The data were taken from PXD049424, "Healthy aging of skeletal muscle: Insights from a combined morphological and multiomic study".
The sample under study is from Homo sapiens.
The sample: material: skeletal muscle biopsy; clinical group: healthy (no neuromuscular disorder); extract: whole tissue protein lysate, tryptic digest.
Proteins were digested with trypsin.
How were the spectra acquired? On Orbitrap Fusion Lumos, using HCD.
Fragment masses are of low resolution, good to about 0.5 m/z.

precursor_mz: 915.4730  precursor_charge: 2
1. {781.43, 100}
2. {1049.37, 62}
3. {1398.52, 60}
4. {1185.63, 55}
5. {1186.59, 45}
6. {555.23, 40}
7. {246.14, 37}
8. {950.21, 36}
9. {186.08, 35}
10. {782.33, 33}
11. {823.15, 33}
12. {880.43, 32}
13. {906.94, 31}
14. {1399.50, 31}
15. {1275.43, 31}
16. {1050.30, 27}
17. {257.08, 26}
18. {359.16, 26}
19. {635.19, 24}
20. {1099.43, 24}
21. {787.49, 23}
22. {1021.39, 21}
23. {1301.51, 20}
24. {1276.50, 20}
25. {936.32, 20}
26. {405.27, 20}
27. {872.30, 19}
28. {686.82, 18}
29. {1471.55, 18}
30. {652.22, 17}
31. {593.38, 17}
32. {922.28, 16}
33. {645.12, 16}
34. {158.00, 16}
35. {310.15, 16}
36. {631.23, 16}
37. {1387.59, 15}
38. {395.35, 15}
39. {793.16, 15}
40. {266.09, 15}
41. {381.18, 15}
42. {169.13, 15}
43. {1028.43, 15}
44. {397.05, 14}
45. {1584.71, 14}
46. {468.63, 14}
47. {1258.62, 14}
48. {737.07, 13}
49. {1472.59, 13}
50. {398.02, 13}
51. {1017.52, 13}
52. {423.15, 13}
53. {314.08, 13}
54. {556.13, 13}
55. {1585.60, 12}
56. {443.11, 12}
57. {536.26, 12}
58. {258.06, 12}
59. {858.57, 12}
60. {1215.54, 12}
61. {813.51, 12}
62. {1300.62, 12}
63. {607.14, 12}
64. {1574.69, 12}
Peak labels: y2 +VK 246.14, y3 +L 359.16, y5 +PV 555.23, y7 +PE 781.43, y8 +V 880.43, y9 +H 1017.52, y11 +PA 1185.63, y11 2+ 593.38, y12 +D 1300.62, y13 +S 1387.59, y15 2+ +GE 787.49, y16 2+ +A 823.15, y17 2+ +A 858.57, b2 +NA 186.08, b3 +A 257.08, b4 +G 314.08, b5 +E 443.11, b7 +SD 645.12, b10 +PAH 950.21, b11 +V 1049.37, b13 +PE 1275.43, b14 2+ +P 686.82, b15 +V 1471.55, b16 +L 1584.71, a2 158.00, a10 922.28, a11 1021.39, y5 isotope 556.13, y7 isotope 782.33, b11 isotope 1050.30, y11 isotope 1186.59, b13 isotope 1276.50, b15 isotope 1472.59, b16 isotope 1585.60
Candidate peptides:
1. NAAGESDPAHVPEPVLVK [99%]
Calculated mass: 1828.9319 Da
Backbone bonds with an ion: 14 of 17
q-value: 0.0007
Taxon: Homo sapiens
Precursor neutral mass: 1828.931 Da
Peptide ends: one end was not made by the enzyme
Order not fixed by the main ion series: P8-A9, P12-E13, V17-K18